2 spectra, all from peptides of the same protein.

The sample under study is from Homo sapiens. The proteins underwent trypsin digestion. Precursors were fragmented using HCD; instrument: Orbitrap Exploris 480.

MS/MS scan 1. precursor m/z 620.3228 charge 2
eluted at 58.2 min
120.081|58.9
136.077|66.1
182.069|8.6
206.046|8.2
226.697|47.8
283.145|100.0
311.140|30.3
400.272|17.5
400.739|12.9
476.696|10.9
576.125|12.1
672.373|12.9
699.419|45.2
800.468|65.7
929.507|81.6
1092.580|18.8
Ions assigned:
| m/z | ion |
|---|---|
| 400.272 | y3 +PRK |
| 699.419 | y6 +GEI |
| 800.468 | y7 +T |
| 400.739 | y7++ |
| 929.507 | y8 +E |
| 1092.580 | y9 +Y |
| 311.140 | b2 +FY |
| 283.145 | a2 |
| 120.081 | immonium F |
| 136.077 | immonium Y |
First choice: FYETGEIPRK - 99%

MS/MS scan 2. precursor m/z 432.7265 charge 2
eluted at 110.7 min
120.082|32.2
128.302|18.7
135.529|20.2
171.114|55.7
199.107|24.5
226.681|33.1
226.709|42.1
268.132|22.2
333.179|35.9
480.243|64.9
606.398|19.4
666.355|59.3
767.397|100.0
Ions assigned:
| m/z | ion |
|---|---|
| 333.179 | y3 +GEK |
| 480.243 | y4 +F |
| 666.355 | y6 +SV |
| 767.397 | y7 +T |
| 199.107 | b2 +PT |
| 268.132 | b3-H2O |
| 171.114 | a2 |
| 120.082 | immonium F |
First choice: PTSVFGEK - 99%

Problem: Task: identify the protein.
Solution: Nucleolar protein 56 (NOP56, O00567).

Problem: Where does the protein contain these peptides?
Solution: PTSVFGEK (389-396), FYETGEIPRK (407-416).

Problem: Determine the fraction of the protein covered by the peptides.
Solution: 18/594 residues (3%).